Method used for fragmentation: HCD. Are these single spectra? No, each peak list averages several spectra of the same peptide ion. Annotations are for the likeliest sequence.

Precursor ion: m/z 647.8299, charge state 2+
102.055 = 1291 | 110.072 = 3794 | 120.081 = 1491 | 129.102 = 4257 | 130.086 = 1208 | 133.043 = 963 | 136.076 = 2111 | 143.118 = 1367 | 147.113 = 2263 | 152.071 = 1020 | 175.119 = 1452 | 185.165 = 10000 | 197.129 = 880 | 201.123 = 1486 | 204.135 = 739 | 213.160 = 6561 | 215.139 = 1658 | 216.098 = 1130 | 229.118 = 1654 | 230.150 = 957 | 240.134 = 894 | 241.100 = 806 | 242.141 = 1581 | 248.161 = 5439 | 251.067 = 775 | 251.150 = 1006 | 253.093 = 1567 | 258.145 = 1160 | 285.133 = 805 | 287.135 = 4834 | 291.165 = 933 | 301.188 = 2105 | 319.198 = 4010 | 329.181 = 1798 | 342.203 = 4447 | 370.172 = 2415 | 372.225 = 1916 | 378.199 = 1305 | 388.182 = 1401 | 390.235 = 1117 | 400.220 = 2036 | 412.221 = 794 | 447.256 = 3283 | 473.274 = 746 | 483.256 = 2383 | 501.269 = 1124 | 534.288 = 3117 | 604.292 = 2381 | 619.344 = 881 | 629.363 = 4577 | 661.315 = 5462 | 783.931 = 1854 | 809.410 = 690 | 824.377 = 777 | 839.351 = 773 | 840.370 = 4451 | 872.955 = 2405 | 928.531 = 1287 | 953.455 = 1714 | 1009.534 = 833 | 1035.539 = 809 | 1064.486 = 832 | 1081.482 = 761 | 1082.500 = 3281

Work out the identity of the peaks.
147.113 y1, 204.135 y2, 291.165 y3, 378.199 y4, 604.292 y6, 661.315 y7, 840.370 y8, 953.455 y9, 1082.500 y10, 213.160 b2, 342.203 b3, 129.102 y1-H2O, 130.086 y1-NH3, 1064.486 y10-H2O, 185.165 a2, 102.055 E immonium, 136.076 Y immonium

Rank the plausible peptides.
IVEIY[Oxidation]GPESSGK
Confidence in the match: secure, 99%

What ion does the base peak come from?
At m/z 185.165: a2, corresponding to the first 2 residues (IV), charge 1+, minus CO.